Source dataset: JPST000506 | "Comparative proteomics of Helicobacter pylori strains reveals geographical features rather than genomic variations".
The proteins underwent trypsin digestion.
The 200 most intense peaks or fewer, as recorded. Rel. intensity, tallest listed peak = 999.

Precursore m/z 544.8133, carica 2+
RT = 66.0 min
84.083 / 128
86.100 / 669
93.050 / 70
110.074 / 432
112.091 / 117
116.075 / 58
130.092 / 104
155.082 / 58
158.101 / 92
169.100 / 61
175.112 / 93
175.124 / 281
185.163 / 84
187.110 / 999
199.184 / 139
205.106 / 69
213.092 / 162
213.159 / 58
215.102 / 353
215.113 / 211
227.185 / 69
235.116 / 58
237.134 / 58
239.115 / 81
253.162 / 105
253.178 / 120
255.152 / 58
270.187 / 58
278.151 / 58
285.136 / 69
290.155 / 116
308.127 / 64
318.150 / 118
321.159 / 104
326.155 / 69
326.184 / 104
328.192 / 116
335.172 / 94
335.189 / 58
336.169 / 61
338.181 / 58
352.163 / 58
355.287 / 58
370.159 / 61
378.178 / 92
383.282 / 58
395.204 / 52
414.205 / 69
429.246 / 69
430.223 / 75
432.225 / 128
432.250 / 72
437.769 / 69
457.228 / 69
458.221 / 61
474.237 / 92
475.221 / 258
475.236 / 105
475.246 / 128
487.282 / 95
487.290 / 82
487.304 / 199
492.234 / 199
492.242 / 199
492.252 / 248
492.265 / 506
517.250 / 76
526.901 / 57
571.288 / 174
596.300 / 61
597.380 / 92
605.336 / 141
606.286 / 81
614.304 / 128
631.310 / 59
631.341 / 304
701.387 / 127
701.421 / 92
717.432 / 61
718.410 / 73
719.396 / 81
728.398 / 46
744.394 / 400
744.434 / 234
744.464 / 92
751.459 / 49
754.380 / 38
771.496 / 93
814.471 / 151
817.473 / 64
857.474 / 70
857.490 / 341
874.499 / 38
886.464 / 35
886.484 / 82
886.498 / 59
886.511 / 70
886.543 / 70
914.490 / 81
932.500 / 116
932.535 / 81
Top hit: DVILRPGYR (confident)
Modified residues: none
Formula: C49H81N15O13
Calculated mass: 1087.6138 Da
Explained intensity: 28%
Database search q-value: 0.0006
Order taken from the database: L4-R5, Y8-R9
What each peak is: y2 (338.181), y3 (395.204), y4 (492.252), y7²⁺ (437.769), y8²⁺ (487.304), b2 (215.102), b3 (328.192), b5 (597.380), b7 (751.459), y2-NH3 (321.159), y3-NH3 (378.178), y4-NH3 (475.236), y5-NH3 (631.341), y6-NH3 (744.434), y7-NH3 (857.490), y7-NH3²⁺ (429.246), a2 (187.110), internal-PGY (318.150), internal-ILR (383.282)